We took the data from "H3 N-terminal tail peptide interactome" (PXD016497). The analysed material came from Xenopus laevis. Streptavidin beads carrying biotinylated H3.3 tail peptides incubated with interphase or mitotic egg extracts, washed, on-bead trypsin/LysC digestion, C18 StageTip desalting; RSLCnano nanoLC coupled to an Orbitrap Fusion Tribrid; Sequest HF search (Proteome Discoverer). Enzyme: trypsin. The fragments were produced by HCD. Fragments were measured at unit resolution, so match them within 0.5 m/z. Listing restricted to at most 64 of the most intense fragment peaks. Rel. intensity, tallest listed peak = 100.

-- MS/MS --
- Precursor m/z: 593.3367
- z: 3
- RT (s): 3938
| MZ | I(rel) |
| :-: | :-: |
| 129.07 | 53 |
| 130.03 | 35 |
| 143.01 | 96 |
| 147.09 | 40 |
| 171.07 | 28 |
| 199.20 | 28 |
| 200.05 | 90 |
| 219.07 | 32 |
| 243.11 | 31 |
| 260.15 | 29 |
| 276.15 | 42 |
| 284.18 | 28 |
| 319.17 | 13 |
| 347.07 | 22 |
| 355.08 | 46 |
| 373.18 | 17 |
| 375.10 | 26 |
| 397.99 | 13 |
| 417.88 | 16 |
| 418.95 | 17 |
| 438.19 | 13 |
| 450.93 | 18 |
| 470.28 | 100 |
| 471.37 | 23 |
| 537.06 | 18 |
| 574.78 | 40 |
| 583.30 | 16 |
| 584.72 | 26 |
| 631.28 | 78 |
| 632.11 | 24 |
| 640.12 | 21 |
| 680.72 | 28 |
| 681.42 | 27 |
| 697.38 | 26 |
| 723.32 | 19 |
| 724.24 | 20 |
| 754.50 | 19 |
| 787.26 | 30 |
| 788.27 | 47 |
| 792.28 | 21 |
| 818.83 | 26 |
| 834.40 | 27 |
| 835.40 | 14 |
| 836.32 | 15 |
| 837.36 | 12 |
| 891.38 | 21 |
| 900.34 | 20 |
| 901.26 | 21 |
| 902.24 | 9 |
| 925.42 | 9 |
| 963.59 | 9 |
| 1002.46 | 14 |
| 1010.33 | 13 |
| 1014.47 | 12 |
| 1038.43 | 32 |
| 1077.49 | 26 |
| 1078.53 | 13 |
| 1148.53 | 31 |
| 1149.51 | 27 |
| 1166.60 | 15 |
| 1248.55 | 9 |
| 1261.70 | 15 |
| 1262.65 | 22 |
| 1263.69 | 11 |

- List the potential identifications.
  AAGAFVLANEHNIPLLK
ID confidence: near certain, 99%

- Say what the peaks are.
  129.07,y1-H2O
143.01,b2
147.09,y1
200.05,b3
243.11,y2-NH3 or a4
260.15,y2
373.18,y3
417.88,y7^2
470.28,y4
471.37,y4+i
574.78,y10^2
583.30,y5
631.28,y11^2
680.72,y12^2
697.38,y6
754.50,y13^2
818.83,y15^2
834.40,y7
835.40,y7+i
963.59,y8
1077.49,y9
1078.53,y9+i
1148.53,y10
1149.51,y10+i
1261.70,y11

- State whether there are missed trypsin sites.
  Missed sites: 0.

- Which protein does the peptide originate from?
  Importin-5 (kap beta 3, Q7ZTI8), residues 206 to 222 (other genes whose proteins hold it: 4).

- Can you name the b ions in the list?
  b2 and b3.